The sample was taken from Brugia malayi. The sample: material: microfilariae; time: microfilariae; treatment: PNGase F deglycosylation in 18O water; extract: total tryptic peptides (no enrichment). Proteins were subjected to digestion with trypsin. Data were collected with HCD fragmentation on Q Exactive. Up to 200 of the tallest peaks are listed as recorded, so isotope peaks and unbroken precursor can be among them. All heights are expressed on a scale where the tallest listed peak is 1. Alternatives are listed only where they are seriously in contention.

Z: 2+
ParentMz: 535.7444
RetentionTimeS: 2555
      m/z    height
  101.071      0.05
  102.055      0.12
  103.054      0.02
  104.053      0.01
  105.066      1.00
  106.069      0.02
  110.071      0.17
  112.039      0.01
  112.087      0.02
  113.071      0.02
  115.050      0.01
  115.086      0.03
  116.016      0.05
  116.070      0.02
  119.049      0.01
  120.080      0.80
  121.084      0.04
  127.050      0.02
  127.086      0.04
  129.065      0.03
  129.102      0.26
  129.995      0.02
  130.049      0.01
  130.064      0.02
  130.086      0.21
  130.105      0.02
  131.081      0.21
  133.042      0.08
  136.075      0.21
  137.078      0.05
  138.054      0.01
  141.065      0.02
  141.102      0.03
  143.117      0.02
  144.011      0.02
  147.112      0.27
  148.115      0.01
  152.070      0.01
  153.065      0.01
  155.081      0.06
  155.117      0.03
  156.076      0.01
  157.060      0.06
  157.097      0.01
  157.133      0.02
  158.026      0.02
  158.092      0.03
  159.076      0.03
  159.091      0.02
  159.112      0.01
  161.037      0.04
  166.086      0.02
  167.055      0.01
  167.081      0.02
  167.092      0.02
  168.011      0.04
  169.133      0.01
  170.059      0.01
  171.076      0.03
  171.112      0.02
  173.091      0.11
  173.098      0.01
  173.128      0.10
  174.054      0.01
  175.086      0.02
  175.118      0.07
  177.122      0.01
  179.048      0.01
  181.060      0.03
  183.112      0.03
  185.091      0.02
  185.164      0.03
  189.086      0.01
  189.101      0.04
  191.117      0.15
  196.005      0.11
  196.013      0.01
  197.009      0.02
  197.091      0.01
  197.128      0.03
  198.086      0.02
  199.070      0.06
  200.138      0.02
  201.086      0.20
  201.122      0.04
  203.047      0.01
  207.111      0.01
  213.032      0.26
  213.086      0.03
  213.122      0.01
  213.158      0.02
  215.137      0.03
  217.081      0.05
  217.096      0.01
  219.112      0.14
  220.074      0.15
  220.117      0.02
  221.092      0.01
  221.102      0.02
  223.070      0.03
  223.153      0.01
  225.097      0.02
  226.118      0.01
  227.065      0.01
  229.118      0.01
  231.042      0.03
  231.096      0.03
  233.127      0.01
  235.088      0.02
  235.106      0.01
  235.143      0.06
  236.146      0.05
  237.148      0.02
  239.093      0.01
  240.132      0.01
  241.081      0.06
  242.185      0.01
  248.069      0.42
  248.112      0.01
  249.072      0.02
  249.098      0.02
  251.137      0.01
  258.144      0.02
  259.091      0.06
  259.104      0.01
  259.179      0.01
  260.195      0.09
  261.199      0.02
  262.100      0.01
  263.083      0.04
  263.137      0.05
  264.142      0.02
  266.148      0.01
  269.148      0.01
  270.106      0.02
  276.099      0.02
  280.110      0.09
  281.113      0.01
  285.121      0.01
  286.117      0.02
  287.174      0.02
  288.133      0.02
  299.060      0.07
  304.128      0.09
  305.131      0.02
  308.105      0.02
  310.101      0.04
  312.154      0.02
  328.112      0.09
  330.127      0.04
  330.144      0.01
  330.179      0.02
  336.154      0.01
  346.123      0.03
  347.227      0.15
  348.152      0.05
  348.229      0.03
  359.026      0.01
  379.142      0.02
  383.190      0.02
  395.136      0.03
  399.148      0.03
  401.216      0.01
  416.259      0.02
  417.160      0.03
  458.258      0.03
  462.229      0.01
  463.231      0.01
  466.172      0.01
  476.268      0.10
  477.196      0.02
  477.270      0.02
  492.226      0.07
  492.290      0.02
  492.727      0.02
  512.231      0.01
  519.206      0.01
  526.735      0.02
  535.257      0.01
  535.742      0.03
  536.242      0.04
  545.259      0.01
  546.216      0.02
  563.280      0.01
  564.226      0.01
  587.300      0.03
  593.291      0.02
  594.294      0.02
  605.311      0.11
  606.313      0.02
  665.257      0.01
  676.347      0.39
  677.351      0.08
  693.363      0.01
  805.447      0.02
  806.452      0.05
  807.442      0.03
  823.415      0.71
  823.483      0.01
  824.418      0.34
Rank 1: SC[Carbamidomethyl]FAEESLK, probability 0.99
Formula: C45H71N11O17S | Monoisotopic mass: 1069.4750 Da | Precursor error: -0.7 ppm | Share of listed intensity explained: 45% | Backbone bonds with an ion: 8 of 8 | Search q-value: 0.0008 | Precursor neutral mass: 1069.474 Da | Order not fixed by the main ion series: none
Ions assigned: 102.055 immonium E, 120.080 immonium F, 121.084 immonium F M+1, 129.102 y1-H2O, 130.086 y1-NH3, 133.042 immonium C(cam), 147.112 y1, 148.115 y1 M+1, 220.074 a2, 242.185 y2-H2O, 248.069 b2, 249.072 b2 M+1, 260.195 y2, 261.199 y2 M+1, 328.112 int. EES-H2O, 330.127 int. AEE, 330.144 int. FAE-H2O, 346.123 int. EES, 347.227 y3, 348.152 int. FAE, 348.229 y3 M+1, 379.142 int. C[Carbamidomethyl]FA, 395.136 b3, 417.160 int. AEES, 458.258 y4-H2O, 466.172 b4, 476.268 y4, 477.196 int. FAEE, 477.270 y4 M+1, 492.226 y8^2, 492.727 y8^2 M+1, 526.735 p-H2O^2, 535.742 p^2, 587.300 y5-H2O, 605.311 y5, 606.313 y5 M+1, 676.347 y6, 677.351 y6 M+1, 823.415 y7, 824.418 y7 M+1